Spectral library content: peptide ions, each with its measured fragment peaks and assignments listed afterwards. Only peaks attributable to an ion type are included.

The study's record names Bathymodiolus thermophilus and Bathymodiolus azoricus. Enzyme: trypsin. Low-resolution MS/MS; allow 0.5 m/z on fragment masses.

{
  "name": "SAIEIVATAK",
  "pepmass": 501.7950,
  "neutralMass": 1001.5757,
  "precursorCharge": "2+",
  "mz": [159.1,272.3,319.3,383.4,390.4,401.3,402.3,422.9,489.3,490.3,492.6,514.2,515.4,595.3,602.4,603.4,613.4,684.5,685.5,731.4,732.4,838.4,839.5,844.6,845.5],
  "intensity": [52,198,289,122,257,276,90,999,641,92,452,155,53,38,452,144,185,189,60,663,208,88,52,420,63],
  "ion": ["b2","b3","y3","b4-18","y4","b4","b4 M+1","y8(2+)","y5","y5 M+1","prec-18(2+)","b5","b5 M+1","b6-18","y6","y6 M+1","b6","b7","b7 M+1","y7","y7 M+1","b9-18","b9-18 M+1","y8","y8 M+1"]
}
Estimated confidence: 99%

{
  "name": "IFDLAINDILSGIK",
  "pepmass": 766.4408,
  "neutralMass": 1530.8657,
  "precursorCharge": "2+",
  "mz": [261.2,300.3,317.3,376.3,377.3,404.3,405.5,461.3,489.3,517.5,518.3,532.4,542.4,560.3,561.3,630.5,673.5,674.5,710.1,745.5,746.5,787.4,859.5,860.5,902.5,972.6,973.5,1015.5,1016.6,1043.6,1044.6,1128.7,1129.7,1156.7,1157.7,1271.7,1368.8,1385.8,1386.7],
  "intensity": [62,50,58,249,57,174,48,92,104,110,41,75,59,403,67,106,241,66,91,174,62,48,893,261,79,999,336,109,61,618,178,115,63,123,60,377,41,284,257],
  "ion": ["b2","y3-17","y3","b3","b3 M+1","y4","y4 M+1","a4","b4","y5","y5 M+1","a5","b5-18","b5","b5 M+1","y6","b6","b6 M+1","y13(2+)","y7","y7 M+1","b7","y8","y8 M+1","b8","y9","y9 M+1","b9","b9 M+1","y10","y10 M+1","b10","b10 M+1","y11","y11 M+1","y12","b13-17","b13","b13 M+1"]
}
Estimated confidence: 99%